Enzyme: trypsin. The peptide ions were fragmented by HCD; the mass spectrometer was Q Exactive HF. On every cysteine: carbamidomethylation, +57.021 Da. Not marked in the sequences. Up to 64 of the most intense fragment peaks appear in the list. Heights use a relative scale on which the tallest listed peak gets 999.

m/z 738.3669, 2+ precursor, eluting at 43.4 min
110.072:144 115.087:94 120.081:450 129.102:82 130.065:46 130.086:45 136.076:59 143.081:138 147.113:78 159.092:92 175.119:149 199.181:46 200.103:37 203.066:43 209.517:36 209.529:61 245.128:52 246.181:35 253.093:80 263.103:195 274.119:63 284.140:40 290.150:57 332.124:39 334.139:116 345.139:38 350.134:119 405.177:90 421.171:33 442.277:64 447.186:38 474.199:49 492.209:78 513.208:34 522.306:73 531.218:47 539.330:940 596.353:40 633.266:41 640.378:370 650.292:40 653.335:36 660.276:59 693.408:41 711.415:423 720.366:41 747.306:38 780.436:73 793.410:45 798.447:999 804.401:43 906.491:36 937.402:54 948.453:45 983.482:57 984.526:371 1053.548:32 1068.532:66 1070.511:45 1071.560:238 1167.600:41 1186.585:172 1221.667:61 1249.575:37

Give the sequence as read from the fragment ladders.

The precursor's neutral mass is 1474.719 Da, given m/z 738.3669 and charge 2+.

From a start of water plus a proton (19.018), the y ions read from the C-terminal end:
y1 175.119: +156.101 = R
y ion 442.277: +267.158 = a stretch that the mass alone does not identify
y ion 539.330: +97.053 = P
y ion 640.378: +101.048 = T
y ion 711.415: +71.037 = A
y ion 798.447: +87.032 = S
y ion 984.526: +186.079 = W
y ion 1071.560: +87.034 = S
y ion 1186.585: +115.025 = D
From: last y ion; to: whole peptide (MH+); difference: 289.14 = a stretch that the mass alone does not identify

b series from the N-terminal end, starting value H+ (1.007):
b2 143.081: +142.074 = tentatively A + A
b3 290.150: +147.069 = F
b4 405.177: +115.027 = D
b5 492.209: +87.032 = S
b ion 937.402: +445.193 = a stretch that the mass alone does not identify

That gives [gap 142.074]FDSWSATP[gap 267.158]R; these steps do not settle the rest.

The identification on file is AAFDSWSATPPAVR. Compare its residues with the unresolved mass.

Gap 142.074 -> AA (142.074)
Gap 267.158 -> PAV (267.158)
Its calculated mass is 1474.720 Da, and the precursor gives 1474.719.

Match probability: 99%
Fragment assignments: 115.09 a2 | 120.08 F immonium | 143.08 b2 | 159.09 W immonium | 175.12 y1 | 203.07 int DS | 263.10 int FD | 274.12 int SW | 290.15 b3 | 332.12 int FDS-H2O | 334.14 int AFD | 350.13 int FDS | 405.18 b4 | 421.17 int AFDS | 442.28 y4 | 474.20 b5-H2O | 492.21 b5 | 522.31 y5-NH3 | 539.33 y5 | 640.38 y6 | 660.28 b6-H2O | 693.41 y7-H2O | 711.42 y7 | 747.31 b7-H2O | 780.44 y8-H2O | 798.45 y8 | 937.40 b9 | 984.53 y9 | 1053.55 y10-H2O | 1071.56 y10 | 1186.59 y11